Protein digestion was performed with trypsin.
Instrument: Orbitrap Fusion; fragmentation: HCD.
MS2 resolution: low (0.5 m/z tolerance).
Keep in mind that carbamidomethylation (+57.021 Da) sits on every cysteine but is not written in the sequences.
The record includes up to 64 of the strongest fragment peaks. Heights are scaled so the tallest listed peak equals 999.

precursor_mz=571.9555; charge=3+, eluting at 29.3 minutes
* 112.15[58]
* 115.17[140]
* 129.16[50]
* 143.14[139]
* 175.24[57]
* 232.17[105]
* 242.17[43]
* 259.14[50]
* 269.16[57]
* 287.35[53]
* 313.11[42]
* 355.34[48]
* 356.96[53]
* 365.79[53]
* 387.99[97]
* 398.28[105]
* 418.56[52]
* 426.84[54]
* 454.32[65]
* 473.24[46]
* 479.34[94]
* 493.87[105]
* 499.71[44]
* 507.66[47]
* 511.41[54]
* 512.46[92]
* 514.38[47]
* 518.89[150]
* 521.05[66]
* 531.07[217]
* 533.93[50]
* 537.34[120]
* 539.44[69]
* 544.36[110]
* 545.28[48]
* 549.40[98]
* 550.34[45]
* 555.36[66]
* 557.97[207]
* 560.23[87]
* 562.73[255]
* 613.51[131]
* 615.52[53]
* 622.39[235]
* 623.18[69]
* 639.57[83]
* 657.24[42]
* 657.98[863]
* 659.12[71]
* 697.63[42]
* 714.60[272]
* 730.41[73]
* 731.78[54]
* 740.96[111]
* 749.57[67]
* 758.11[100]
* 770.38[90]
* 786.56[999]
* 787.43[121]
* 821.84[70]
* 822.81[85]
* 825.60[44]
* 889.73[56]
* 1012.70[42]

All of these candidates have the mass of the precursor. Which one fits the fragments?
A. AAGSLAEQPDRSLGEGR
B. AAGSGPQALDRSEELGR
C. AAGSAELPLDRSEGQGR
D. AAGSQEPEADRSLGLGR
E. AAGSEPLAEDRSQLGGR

A. Matched b and y ions: 18 for A, 11 for B, 11 for C, 13 for D and 13 for E.

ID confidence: confident
Fragment annotation:
115.17 → a2
143.14 → b2
175.24 → y1
232.17 → y2
269.16 → b4-H2O
287.35 → b4
387.99 → y7 2+
493.87 → y9 2+
514.38 → y5-NH3
531.07 → y5
557.97 → y10 2+
613.51 → y11-H2O 2+
622.39 → y11 2+
657.98 → y12 2+
714.60 → y13 2+
758.11 → y14 2+
770.38 → b16 2+
786.56 → y15 2+
821.84 → y16 2+
825.60 → b9